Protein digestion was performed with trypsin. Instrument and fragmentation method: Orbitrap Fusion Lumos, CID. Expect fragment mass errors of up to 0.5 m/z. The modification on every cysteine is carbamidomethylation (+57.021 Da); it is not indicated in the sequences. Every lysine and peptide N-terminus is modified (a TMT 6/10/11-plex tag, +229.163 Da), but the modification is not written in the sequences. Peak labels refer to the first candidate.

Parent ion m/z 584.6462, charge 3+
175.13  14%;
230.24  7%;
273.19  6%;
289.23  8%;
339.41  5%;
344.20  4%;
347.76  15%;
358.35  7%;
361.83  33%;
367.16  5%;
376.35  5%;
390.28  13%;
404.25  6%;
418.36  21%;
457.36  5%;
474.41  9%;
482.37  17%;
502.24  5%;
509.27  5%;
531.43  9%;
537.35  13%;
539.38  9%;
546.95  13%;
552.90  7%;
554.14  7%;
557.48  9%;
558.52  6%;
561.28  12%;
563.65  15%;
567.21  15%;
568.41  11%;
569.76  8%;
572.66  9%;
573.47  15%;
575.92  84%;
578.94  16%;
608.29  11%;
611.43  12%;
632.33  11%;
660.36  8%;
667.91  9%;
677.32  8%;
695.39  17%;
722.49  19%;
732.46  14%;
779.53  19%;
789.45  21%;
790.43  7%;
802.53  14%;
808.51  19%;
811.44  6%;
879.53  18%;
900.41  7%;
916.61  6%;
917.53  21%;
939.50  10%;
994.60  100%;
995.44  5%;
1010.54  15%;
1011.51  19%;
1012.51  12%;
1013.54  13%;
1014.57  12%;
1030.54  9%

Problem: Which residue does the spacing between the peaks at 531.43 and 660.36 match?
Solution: Gap 128.93: glutamate (E), residue mass 129.04.

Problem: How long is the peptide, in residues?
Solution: 12 residues long.

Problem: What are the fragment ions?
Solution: b4 2+ = 361.83; y7 = 917.53; y6 = 789.45; y3 or b5 2+ = 418.36; b4 = 722.49; b6 2+ = 482.37; p-H2O 3+ = 578.94; y1 = 175.13; b10 2+ = 732.46; y8-NH3 = 1013.54; b7 2+ = 546.95; b8 2+ = 611.43; a3 = 557.48; b9 2+ = 667.91; y8 = 1030.54; y4 = 531.43; y5 = 660.36; y2 = 289.23; y6 isotope = 790.43; b2 = 457.36

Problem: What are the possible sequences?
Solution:
#1 INQHLQEELENR	99%